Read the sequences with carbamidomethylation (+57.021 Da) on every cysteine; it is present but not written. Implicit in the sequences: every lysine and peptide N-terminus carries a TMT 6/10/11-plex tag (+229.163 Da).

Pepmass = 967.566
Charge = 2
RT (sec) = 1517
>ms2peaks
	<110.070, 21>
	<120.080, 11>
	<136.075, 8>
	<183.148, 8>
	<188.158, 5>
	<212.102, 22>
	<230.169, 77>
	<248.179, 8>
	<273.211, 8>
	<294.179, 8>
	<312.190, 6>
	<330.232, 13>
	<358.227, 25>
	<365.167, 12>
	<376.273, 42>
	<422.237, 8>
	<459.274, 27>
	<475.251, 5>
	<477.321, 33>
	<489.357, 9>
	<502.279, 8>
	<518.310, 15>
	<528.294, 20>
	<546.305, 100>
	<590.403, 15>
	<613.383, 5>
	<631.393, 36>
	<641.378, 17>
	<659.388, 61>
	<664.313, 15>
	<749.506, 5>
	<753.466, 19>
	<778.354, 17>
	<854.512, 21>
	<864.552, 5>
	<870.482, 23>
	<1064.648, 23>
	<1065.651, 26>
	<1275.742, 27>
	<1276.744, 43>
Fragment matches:
| m/z | ion |
|---|---|
| 376.273 | y1+ |
| 477.321 | y2+ |
| 590.403 | y3+ |
| 753.466 | y4+ |
| 854.512 | y5+ |
| 1064.648 | y7+ |
| 1275.742 | y9+ |
| 358.227 | b1+ |
| 459.274 | b2+ |
| 546.305 | b3+ |
| 659.388 | b4+ |
| 870.482 | b6+ |
| 528.294 | b3-H2O+ |
| 641.378 | b4-H2O+ |
| 330.232 | a1+ |
| 518.310 | a3+ |
| 631.393 | a4+ |
| 212.102 | internal PN |
| 294.179 | internal PIT-H2O |
| 312.190 | internal PIT |
| 422.237 | internal LPNP |
| 475.251 | internal PITY |
| 136.075 | imm Y |
| 230.169 | intact tag |
| 1065.651 | y7+ isotope |
Leading candidate: QTSLPNPITYLTK
Match probability: 0.50
Runners-up: QTSIPNPITYLTK (prob. 0.50)
Precursor neutral mass: 1933.117 Da

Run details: For digestion, trypsin was used. Tandem mass spectra were obtained by HCD.